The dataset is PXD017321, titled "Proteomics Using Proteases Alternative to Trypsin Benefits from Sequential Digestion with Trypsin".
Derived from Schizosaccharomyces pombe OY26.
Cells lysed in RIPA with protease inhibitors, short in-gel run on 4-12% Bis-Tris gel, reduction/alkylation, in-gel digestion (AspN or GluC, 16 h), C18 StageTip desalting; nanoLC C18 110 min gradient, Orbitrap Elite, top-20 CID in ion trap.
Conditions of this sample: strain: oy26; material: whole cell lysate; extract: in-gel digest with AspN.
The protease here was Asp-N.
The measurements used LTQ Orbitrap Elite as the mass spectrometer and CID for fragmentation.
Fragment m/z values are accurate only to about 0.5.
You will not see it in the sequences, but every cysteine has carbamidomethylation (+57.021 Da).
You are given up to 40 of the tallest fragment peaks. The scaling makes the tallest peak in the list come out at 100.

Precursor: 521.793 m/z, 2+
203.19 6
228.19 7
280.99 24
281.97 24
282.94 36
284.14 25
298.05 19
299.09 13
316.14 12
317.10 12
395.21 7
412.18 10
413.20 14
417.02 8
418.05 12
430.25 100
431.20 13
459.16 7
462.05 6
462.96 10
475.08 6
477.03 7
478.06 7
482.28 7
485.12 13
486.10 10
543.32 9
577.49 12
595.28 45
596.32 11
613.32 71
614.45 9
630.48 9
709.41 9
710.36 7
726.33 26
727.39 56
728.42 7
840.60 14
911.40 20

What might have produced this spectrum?
* DSLPSILNAL [very high]

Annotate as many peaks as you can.
b3-18 = 298.05, b3 = 316.14, y3 = 317.10, b4-18 = 395.21, y4-18 = 412.18, b4 = 413.20, y4 = 430.25, y4 iso1 = 431.20, b5-18 = 482.28, y5 = 543.32, b6-18 = 595.28, b6-18 iso1 = 596.32, b6 = 613.32, b6 iso1 = 614.45, y6 = 630.48, b7 = 726.33, y7 = 727.39, y7 iso1 = 728.42, y8 = 840.60, b9 = 911.40

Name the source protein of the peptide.
ATP synthase subunit beta, mitochondrial (atp2, P22068), residues 73 to 82.